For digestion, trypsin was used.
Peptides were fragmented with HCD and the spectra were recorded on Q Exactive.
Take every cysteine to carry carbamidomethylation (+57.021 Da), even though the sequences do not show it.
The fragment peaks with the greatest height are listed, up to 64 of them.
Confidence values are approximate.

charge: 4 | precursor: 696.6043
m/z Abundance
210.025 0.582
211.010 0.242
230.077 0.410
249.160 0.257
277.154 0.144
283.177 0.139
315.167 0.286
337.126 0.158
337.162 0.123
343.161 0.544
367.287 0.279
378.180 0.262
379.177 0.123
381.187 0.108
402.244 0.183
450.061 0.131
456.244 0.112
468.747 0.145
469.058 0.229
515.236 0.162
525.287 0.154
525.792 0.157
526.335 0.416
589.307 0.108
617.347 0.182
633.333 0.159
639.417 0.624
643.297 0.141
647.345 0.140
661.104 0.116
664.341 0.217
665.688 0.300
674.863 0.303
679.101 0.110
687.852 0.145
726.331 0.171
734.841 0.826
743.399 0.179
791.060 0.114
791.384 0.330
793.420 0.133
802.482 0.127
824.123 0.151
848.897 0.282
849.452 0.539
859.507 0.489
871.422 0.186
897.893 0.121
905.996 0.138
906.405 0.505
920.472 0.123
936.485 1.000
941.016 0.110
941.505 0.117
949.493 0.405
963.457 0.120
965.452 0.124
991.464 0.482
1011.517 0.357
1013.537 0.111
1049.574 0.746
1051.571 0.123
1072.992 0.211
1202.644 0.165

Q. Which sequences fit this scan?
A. KGVQLLYGLDDLPRPSQMEQHCAK
Assignment confidence: 0.99
Lower-ranked matches: none found

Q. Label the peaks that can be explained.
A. 378.180: y3+; 515.236: y4+; 526.335: b5+; 639.417: b6+; 643.297: y5+; 726.331: y12-NH3++; 734.841: y12++; 791.060: y20+++; 791.384: y13++; 802.482: b7+; 848.897: y14++; 859.507: b8+; 897.893: y15-NH3++; 906.405: y15++; 941.016: b17++; 991.464: y17++; 1072.992: y18++; 1202.644: b11+

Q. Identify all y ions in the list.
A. y3, y4, y5, y12, y13, y14, y15, y17, y18 and y20.